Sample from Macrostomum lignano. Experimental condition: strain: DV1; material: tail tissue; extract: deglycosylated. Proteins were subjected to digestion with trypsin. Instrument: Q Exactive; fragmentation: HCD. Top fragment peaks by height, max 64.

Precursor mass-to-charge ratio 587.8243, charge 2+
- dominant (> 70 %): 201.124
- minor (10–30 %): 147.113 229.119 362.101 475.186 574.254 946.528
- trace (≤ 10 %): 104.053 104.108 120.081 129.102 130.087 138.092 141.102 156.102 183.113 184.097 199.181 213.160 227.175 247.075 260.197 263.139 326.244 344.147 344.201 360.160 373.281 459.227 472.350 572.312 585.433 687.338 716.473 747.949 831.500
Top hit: DLDDMLVLIK
Probability correct: 99%
Modified residues: none | Error: +2.2 ppm | Cleavages seen: 8 of 9 | Measured neutral mass: 1173.634 Da
Marked peaks: imm M 104.053, y_1-18 129.102, y_1-17 130.087, y_1 147.113, LI-28 internal 199.181, a_2 201.124, LV internal 213.160, LI internal 227.175, b_2 229.119, DM internal 247.075, y_2 260.197, LVL internal 326.244, b_3 344.147, MLV internal 344.201, DML internal 360.160, DDM internal 362.101, y_3 373.281, DMLV internal 459.227, y_4 472.350, LDDM internal 475.186, y_5 585.433, y_6 716.473, y_7 831.500, y_8 946.528